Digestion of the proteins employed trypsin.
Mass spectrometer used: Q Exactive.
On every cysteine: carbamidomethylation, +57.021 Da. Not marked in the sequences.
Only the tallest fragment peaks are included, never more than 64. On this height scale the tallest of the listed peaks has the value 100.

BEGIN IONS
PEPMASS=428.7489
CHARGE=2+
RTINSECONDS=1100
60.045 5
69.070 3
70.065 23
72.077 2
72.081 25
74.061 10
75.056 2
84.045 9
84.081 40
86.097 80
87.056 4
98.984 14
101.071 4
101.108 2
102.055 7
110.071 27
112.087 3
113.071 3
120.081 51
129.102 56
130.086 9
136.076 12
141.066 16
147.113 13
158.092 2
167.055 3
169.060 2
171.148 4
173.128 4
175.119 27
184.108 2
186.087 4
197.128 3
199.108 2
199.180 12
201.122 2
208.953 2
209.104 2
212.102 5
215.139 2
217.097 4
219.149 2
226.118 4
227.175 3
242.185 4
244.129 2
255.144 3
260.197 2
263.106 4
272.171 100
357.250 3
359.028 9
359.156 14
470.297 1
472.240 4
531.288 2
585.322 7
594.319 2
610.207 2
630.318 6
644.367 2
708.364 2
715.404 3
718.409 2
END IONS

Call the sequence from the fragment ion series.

Neutral precursor mass: 855.483 Da, from m/z 428.7489 at charge 2+.

The y-ion series, read from the C-terminus, with a start of 19.018 (water plus a proton):
y1 175.119: +156.101 = R
y2 272.171: +97.052 = P
y(n) 630.318: +358.147 = a stretch of undetermined residues
MH+ minus the last y ion: 226.17 = maybe L/I + L/I

b ions: N-terminus first, starting mass one proton (1.007):
b2 227.175: +226.168 = maybe L/I + L/I
b4 470.297: +243.122 = tentatively D + K, or R + S, order unknown
b5 585.322: +115.025 = D
From the final b ion to the whole peptide (MH+ minus water): 253.16 = tentatively P + R, order unknown

Result: [226.168 Da][243.122 Da]DPR, incomplete where a mass is shown.

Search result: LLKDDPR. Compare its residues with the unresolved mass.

- LL: calculated 226.168, observed 226.168
- KD: calculated 243.122, observed 243.122
Peptide mass: 855.481 Da (calculated).

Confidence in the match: probable
Peak identities:
| m/z | ion |
|---|---|
| 70.065 | imm P |
| 84.081 | imm K-NH3 |
| 86.097 | imm L/I |
| 101.108 | imm K |
| 112.087 | imm R-NH3 |
| 158.092 | y1-NH3 |
| 175.119 | y1 |
| 199.180 | a2 |
| 227.175 | b2 |
| 255.144 | y2-NH3 |
| 272.171 | y2 |
| 359.156 | int(KDD) |
| 470.297 | b4 |
| 472.240 | int(LKDD) |
| 585.322 | b5 |
| 630.318 | y5 |